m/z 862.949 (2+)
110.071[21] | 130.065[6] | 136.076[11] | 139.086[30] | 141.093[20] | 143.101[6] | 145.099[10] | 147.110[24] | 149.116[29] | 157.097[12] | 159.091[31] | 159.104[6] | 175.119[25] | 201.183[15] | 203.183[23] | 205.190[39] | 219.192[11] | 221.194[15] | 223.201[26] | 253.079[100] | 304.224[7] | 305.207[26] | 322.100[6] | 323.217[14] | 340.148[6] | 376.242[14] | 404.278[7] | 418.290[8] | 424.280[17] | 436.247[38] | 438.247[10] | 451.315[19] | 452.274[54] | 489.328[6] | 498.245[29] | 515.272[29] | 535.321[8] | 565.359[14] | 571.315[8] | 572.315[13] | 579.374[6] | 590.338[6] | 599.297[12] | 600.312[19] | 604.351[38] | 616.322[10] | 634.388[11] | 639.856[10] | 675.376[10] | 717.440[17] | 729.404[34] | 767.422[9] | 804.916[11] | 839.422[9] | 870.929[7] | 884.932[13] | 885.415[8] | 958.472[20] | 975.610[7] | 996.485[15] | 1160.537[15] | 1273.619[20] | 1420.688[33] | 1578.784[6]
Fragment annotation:
| m/z | ion |
|---|---|
| 175.12 | y1 |
| 515.27 | y4 |
| 616.32 | y5 |
| 729.40 | y6 |
| 958.47 | y8 |
| 1160.54 | y10 |
| 1273.62 | y11 |
| 452.27 | b1 |
| 565.36 | b2 |
| 767.42 | b4 |
| 996.49 | b6 |
| 498.25 | y4-NH3 |
| 599.30 | y5-NH3 |
| 634.39 | b3-H2O |
| 424.28 | a1 |
| 159.09 | Imm-W |
Possible sequences:
- (+304.21)-FLSDNDITPGWR	99%
Modifications: an iTRAQ 8-plex tag on the N-terminus; Molecular formula: C71[13C]7H117N20[15N]O23; Monoisotopic mass: 1723.8836 Da; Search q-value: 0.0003; Protein match: Uncharacterized protein (C7M84_021339, A0A3R7NEK6); Stretches of unproven order: S3-D4, N5-D6, P9-W11

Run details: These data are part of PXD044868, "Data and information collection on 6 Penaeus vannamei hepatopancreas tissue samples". Derived from Penaeus vannamei. Conditions of this sample: material: hepatopancreas; treatment: white spot syndrome virus infection; time: 12 h post infection. Enzymatic digestion was performed using trypsin. Instrument of acquisition: Q Exactive HF.